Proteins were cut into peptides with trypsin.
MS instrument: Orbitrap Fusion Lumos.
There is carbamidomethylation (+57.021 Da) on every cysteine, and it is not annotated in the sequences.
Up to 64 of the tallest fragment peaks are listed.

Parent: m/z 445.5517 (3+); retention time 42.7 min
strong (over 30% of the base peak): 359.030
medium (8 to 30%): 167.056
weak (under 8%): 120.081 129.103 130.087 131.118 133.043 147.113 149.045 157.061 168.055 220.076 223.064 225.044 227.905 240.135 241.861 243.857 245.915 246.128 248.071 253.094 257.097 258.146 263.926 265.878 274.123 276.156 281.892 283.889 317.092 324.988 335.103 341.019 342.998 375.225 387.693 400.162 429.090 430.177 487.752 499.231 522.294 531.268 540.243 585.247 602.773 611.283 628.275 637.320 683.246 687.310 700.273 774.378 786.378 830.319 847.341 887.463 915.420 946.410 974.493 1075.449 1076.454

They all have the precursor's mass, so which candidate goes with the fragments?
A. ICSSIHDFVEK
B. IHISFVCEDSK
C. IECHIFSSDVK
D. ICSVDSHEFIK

Option A, ICSSIHDFVEK.

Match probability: 99%
Explained peaks: 147.113 (y1), 276.156 (y2), 375.225 (y3), 522.294 (y4), 637.320 (y5), 774.378 (y6), 387.693 (y6 2+), 887.463 (y7), 974.493 (y8), 487.752 (y8 2+), 531.268 (y9 2+), 611.283 (y10 2+), 274.123 (b2), 129.103 (y1-H2O), 130.087 (y1-NH3), 258.146 (y2-H2O), 602.773 (y10-NH3 2+), 430.177 (b4-H2O), 246.128 (a2), 317.092 (internal CSS-H2O), 335.103 (internal CSS), 400.162 (internal HDF), 499.231 (internal HDFV), 120.081 (Imm-F), 133.043 (Imm-C(cam))